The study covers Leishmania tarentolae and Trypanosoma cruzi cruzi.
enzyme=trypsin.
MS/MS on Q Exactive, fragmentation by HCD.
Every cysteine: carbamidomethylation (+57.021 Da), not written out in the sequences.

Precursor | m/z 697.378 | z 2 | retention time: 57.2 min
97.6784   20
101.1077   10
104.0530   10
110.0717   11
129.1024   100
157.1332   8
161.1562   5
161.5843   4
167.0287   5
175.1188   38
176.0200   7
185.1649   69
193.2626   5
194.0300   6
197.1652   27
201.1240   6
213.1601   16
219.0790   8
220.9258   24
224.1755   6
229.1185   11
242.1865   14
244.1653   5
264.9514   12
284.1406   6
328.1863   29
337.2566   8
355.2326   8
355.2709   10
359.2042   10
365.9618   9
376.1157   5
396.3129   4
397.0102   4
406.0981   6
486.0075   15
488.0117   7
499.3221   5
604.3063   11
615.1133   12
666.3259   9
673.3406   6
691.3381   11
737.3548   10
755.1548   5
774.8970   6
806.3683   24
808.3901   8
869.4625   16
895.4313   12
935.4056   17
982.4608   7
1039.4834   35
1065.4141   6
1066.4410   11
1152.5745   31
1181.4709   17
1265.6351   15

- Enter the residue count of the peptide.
  It has 14 residues.

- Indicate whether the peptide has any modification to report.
  No.

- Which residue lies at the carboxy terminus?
  R (arginine).

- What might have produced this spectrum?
  KLLGSSAASSSMVR - near certain, 99%

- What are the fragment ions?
  175.12 y1 | 666.33 y6 | 737.35 y7 | 808.39 y8 | 895.43 y9 | 982.46 y10 | 1039.48 y11 | 1152.57 y12 | 1265.64 y13 | 242.19 b2 | 355.27 b3 | 499.32 b5 | 224.18 b2-H2O | 337.26 b3-H2O | 101.11 a1 | 104.05 Imm-M

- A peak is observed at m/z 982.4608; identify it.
  The annotation at m/z 982.4608 is y10, which stands for the last 10 residues (SSAASSSMVR), charge 1+.